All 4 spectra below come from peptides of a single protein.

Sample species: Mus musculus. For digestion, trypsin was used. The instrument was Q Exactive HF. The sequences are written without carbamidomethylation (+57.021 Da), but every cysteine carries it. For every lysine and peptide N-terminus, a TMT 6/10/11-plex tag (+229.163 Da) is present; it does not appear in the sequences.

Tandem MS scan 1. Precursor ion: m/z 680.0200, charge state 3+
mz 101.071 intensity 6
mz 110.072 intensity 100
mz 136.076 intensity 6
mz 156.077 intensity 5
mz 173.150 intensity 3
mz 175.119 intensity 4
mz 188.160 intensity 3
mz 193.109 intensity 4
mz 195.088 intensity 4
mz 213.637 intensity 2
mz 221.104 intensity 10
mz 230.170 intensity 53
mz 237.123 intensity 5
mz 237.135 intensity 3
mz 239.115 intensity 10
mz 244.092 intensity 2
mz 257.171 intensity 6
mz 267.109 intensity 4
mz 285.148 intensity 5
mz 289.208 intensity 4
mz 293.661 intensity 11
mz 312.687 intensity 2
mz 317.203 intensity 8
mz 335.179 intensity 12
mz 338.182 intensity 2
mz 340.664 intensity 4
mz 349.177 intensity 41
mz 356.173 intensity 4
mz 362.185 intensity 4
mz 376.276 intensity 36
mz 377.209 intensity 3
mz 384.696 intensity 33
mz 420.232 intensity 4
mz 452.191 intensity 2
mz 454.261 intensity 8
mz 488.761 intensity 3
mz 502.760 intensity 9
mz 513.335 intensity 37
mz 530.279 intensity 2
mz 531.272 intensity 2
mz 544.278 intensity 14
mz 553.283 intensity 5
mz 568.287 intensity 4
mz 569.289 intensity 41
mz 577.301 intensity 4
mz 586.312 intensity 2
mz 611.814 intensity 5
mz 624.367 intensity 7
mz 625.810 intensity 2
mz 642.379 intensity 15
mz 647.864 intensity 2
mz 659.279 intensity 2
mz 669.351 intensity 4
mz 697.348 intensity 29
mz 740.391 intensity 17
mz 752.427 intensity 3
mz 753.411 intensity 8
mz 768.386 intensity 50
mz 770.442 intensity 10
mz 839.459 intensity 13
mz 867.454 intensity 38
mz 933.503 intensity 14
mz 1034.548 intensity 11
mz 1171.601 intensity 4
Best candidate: SHDQAVHTYQEHK [90%]
Assignments:
* 101.071 = imm Q
* 110.072 = imm H
* 136.076 = imm Y
* 221.104 = int HT-H2O
* 230.170 = whole tag
* 237.135 = int VH
* 239.115 = int HT
* 244.092 = int DQ
* 257.171 = y2²⁺
* 267.109 = int EH
* 285.148 = b3²⁺
* 289.208 = a1
* 312.687 = y3-H2O²⁺
* 317.203 = b1
* 338.182 = int VHT
* 340.664 = b4-NH3²⁺
* 349.177 = b4²⁺
* 376.276 = y1
* 377.209 = y4-NH3²⁺
* 384.696 = b5²⁺
* 452.191 = int HDQA
* 454.261 = b2
* 502.760 = b7²⁺
* 513.335 = y2
* 544.278 = b8-H2O²⁺
* 553.283 = b8²⁺
* 569.289 = b3
* 577.301 = y7-H2O²⁺
* 586.312 = y7²⁺
* 624.367 = y3-H2O
* 625.810 = b9-H2O²⁺
* 642.379 = y3
* 669.351 = a4
* 697.348 = b4
* 740.391 = a5
* 752.427 = y4-H2O
* 753.411 = y4-NH3
* 768.386 = b5
* 770.442 = y4
* 839.459 = a6
* 867.454 = b6
* 933.503 = y5
* 1034.548 = y6
* 1171.601 = y7

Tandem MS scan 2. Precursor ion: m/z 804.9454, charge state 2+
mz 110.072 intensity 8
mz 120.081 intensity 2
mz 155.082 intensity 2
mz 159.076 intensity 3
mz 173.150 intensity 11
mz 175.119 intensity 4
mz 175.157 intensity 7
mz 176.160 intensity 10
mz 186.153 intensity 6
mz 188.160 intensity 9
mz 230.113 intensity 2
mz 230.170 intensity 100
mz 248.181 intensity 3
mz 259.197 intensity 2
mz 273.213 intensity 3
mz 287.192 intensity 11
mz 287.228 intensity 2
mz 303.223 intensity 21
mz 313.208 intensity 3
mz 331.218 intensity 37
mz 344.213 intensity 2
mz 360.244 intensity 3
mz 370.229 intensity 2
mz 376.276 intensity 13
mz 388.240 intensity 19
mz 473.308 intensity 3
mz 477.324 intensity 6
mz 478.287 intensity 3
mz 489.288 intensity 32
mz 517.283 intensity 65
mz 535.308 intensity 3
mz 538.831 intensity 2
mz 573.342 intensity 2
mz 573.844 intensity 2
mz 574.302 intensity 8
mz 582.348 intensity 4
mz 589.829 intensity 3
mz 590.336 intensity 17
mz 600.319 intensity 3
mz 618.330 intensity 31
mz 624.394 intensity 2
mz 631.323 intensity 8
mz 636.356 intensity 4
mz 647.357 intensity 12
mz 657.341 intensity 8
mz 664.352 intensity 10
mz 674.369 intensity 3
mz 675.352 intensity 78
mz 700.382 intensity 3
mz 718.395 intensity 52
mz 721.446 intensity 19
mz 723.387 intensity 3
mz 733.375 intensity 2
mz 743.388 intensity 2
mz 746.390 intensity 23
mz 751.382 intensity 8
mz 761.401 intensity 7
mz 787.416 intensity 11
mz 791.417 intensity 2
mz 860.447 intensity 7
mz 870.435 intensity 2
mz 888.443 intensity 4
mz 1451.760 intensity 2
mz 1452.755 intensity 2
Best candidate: TFGESHPFTK [99%]
Assignments:
* 110.072 = imm H
* 120.081 = imm F
* 230.170 = whole tag
* 303.223 = a1
* 331.218 = b1
* 376.276 = y1
* 477.324 = y2
* 478.287 = b2
* 535.308 = b3
* 624.394 = y3
* 631.323 = y9-NH3²⁺
* 636.356 = a4
* 664.352 = b4
* 721.446 = y4
* 723.387 = a5
* 733.375 = b5-H2O
* 751.382 = b5
* 860.447 = a6
* 870.435 = b6-H2O
* 888.443 = b6

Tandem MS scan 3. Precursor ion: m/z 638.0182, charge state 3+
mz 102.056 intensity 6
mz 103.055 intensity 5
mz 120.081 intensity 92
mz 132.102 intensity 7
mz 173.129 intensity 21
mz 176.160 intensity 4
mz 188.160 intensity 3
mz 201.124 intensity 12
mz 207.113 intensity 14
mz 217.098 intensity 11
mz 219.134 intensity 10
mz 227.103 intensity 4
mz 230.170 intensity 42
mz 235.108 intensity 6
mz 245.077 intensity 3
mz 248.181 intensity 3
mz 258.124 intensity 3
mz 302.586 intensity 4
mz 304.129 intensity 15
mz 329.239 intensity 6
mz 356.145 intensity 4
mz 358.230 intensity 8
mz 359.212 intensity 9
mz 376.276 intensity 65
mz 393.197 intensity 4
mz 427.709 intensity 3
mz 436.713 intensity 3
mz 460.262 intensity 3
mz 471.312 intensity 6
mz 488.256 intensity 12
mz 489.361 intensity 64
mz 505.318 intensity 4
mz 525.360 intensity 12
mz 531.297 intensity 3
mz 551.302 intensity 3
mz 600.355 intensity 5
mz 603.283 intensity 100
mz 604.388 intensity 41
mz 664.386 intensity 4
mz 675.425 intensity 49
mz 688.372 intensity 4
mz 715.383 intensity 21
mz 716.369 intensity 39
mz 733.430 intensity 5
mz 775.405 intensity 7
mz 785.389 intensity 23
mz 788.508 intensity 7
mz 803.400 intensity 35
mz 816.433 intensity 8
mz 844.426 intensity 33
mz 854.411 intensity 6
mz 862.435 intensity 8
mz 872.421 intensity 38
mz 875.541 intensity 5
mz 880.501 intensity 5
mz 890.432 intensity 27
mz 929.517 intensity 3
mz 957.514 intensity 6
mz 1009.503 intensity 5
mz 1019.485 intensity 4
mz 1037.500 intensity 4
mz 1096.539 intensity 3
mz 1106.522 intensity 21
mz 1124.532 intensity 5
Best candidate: EEDLSSFSIADLK [99%]
Assignments:
* 102.056 = imm E
* 120.081 = imm F
* 173.129 = int LS-CO
* 201.124 = int LS
* 207.113 = int SF-CO
* 217.098 = int SF-H2O
* 230.170 = whole tag
* 235.108 = int SF
* 245.077 = int ED
* 359.212 = b1
* 376.276 = y1
* 460.262 = a2
* 488.256 = b2
* 489.361 = y2
* 603.283 = b3
* 604.388 = y3
* 675.425 = y4
* 688.372 = a4
* 716.369 = b4
* 775.405 = a5
* 785.389 = b5-H2O
* 788.508 = y5
* 803.400 = b5
* 862.435 = a6
* 872.421 = b6-H2O
* 875.541 = y6
* 890.432 = b6
* 1009.503 = a7
* 1019.485 = b7-H2O
* 1037.500 = b7
* 1096.539 = a8
* 1106.522 = b8-H2O
* 1124.532 = b8

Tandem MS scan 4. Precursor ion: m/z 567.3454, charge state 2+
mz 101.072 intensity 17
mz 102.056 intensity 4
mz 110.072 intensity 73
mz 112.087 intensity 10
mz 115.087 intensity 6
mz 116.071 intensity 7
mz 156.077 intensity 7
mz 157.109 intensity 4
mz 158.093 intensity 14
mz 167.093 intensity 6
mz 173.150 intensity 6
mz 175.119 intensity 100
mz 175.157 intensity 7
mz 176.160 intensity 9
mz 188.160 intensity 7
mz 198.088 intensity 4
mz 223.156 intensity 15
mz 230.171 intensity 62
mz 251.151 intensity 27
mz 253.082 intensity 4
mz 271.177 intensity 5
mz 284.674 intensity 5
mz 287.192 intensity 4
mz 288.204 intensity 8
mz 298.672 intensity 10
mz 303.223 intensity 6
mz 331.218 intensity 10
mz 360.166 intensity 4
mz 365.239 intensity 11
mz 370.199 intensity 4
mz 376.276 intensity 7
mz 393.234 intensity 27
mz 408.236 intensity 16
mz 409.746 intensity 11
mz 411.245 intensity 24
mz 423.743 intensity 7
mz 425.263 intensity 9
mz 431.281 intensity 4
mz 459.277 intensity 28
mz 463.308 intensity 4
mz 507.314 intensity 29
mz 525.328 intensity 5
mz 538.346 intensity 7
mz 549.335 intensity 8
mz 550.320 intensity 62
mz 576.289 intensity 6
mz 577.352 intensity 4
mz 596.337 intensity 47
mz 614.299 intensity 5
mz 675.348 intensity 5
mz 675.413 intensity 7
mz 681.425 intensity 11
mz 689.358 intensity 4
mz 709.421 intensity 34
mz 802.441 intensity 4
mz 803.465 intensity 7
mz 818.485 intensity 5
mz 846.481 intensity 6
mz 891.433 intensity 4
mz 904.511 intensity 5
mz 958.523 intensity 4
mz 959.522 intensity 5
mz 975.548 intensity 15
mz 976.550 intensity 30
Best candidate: TQHLHLR [99%]
Assignments:
* 101.072 = imm Q
* 110.072 = imm H
* 112.087 = imm R-NH3
* 157.109 = y1-H2O
* 158.093 = y1-NH3
* 175.119 = y1
* 223.156 = int HL-CO
* 230.171 = whole tag
* 251.151 = int HL
* 271.177 = y2-NH3
* 288.204 = y2
* 303.223 = a1
* 331.218 = b1
* 408.236 = y3-NH3
* 423.743 = b5²⁺
* 425.263 = y3
* 431.281 = a2
* 459.277 = b2
* 538.346 = y4
* 596.337 = b3
* 681.425 = a4
* 709.421 = b4
* 803.465 = y6
* 818.485 = a5
* 846.481 = b5

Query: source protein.
Leukotriene A-4 hydrolase (Lta4h, P24527).

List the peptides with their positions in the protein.
TQHLHLR (19-25), TFGESHPFTK (356-365), EEDLSSFSIADLK (481-493), SHDQAVHTYQEHK (581-593).

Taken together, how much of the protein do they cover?
7% coverage, from 43 of 611 residues.